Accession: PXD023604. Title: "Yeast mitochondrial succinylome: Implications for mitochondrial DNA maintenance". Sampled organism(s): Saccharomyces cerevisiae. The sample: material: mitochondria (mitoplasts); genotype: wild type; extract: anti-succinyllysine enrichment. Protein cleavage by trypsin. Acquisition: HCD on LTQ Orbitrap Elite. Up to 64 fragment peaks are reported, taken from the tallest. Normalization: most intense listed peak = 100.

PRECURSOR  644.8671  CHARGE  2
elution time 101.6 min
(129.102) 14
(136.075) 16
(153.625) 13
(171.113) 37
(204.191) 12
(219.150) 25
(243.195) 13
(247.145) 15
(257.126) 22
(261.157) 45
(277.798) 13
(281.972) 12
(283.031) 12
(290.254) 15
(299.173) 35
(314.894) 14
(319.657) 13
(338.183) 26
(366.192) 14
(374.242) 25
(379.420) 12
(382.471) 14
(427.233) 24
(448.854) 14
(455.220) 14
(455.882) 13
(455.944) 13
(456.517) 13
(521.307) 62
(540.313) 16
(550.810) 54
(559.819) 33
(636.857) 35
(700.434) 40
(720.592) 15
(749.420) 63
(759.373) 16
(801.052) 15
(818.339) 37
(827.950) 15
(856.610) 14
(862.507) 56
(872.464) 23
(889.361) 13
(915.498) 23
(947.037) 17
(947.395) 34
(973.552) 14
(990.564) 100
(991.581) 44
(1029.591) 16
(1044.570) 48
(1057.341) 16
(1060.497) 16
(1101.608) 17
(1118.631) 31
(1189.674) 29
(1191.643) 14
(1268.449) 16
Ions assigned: 129.102 is y(1)-H2O, 171.113 is b(2), 257.126 is internal-QQ, 261.157 is y(2), 299.173 is b(3), 374.242 is y(3), 427.233 is b(4), 521.307 is y(4), 540.313 is b(5), 559.819 is y(8)^2+, 749.420 is y(5), 862.507 is y(6), 915.498 is b(7), 973.552 is y(7)-NH3, 990.564 is y(7), 1101.608 is y(8)-NH3, 1118.631 is y(8), 1189.674 is y(9)
Candidate: VAQQLK[Succinyl]FLNK (0.99)
Modifications: succinylation on K6; Chemical formula: C59H97N15O17; Calculated monoisotopic mass: 1287.7187 Da; Mass error: +0.7 ppm; Backbone bonds with an ion: 8 of 9; Protein match: Large ribosomal subunit protein mL61 (MRP49, P32388); Location: 4-13; Order not shown by the fragments: N9-K10